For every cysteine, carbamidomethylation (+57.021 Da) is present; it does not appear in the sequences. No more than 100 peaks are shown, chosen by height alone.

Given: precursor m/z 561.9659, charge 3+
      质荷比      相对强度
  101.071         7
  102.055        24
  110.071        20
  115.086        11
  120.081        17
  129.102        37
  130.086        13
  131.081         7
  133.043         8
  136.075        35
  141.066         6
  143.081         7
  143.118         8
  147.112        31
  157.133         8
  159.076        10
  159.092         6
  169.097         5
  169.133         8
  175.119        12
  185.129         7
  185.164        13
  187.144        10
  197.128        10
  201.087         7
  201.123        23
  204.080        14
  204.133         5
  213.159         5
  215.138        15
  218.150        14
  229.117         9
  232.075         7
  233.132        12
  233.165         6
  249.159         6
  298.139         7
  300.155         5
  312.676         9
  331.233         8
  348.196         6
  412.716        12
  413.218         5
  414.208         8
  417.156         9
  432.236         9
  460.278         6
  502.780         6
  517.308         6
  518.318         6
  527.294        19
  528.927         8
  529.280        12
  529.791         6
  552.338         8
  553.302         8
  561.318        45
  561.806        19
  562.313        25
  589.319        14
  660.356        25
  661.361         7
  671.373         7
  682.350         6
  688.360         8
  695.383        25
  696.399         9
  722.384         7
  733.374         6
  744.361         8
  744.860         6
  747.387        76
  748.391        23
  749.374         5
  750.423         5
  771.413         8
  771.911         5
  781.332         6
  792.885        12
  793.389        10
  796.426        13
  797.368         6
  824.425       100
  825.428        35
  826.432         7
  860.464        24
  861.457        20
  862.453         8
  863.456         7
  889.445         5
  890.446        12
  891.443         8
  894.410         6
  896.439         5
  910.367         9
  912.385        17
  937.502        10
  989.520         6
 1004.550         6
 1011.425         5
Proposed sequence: AADRIPAEISAEEIAK (99%)
Calculated monoisotopic mass: 1682.8839 Da
Mass error: -4.8 ppm
Cleavages seen: 13 of 15
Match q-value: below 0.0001
Protein: Ribonuclease R (rnr, A0A415NB75)
Species: Bacteroides intestinalis
Precursor neutral mass: 1682.876 Da
Stretches of unproven order: D3-R4
Peaks accounted for:
| m/z | ion |
|---|---|
| 102.055 | imm. E |
| 115.086 | a2 |
| 129.102 | y1-H2O |
| 130.086 | y1-NH3 |
| 131.081 | internal-SA-CO |
| 141.066 | internal-SA-H2O |
| 143.081 | b2 |
| 147.112 | y1 |
| 157.133 | internal-IA-CO |
| 159.076 | internal-SA |
| 169.097 | internal-PA |
| 185.129 | internal-IA |
| 201.087 | internal-AE |
| 201.123 | y2-NH3 |
| 218.150 | y2 |
| 298.139 | internal-PAE |
| 312.676 | b6++ |
| 331.233 | y3 |
| 348.196 | b7++ |
| 412.716 | b8++ |
| 413.218 | b8++ isotope |
| 414.208 | b4 |
| 460.278 | y4 |
| 527.294 | b5 |
| 589.319 | y5 |
| 660.356 | y6 |
| 661.361 | y6 isotope |
| 695.383 | b7 |
| 747.387 | y7 |
| 748.391 | y7 isotope |
| 771.413 | y14++ |
| 771.911 | y14++ isotope |
| 796.426 | a8 |
| 824.425 | b8 |
| 825.428 | b8 isotope |
| 826.432 | b8 2nd isotope |
| 860.464 | y8 |
| 937.502 | b9 |
| 989.520 | y9 |

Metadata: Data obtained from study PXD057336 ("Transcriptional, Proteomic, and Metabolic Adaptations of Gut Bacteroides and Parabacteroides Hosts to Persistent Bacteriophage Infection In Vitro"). Pellets and lyophilized supernatants were lysed in SDS/TEAB, reduced with DTT, alkylated with IAA and trypsin-digested on S-Trap columns. 1D nanoLC-MS/MS ran on a 75 cm C18 column with a 140 min gradient on an Orbitrap Exploris 480, top-15 DDA. The protease used was trypsin. Acquired on Orbitrap Exploris 480 with HCD.